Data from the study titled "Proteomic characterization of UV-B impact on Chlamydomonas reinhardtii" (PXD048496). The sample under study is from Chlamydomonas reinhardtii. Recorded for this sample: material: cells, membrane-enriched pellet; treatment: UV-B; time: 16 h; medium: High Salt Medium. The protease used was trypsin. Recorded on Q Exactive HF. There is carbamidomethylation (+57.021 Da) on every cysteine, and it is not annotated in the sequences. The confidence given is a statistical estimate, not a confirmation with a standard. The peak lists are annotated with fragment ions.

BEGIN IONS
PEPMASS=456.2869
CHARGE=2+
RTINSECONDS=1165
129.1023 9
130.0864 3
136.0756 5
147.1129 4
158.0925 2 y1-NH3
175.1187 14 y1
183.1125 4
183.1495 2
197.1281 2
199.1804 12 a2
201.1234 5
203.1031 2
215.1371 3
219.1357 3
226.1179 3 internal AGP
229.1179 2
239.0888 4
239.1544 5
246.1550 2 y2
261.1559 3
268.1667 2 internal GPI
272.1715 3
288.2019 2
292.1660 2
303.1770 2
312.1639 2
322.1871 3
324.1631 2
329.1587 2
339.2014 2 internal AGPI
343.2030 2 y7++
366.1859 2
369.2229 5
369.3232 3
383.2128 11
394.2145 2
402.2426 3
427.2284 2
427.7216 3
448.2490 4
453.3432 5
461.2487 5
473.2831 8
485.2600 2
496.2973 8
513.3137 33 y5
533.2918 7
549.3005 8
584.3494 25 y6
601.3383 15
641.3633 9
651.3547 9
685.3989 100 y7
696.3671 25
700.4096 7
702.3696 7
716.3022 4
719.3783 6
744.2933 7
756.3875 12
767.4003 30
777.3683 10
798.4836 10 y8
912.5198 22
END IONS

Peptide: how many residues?
The peptide has 9 residues.

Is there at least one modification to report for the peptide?
No, none.

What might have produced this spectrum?
LLTAGPIAR
P(correct): 99%

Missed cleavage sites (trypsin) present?
The peptide contains none.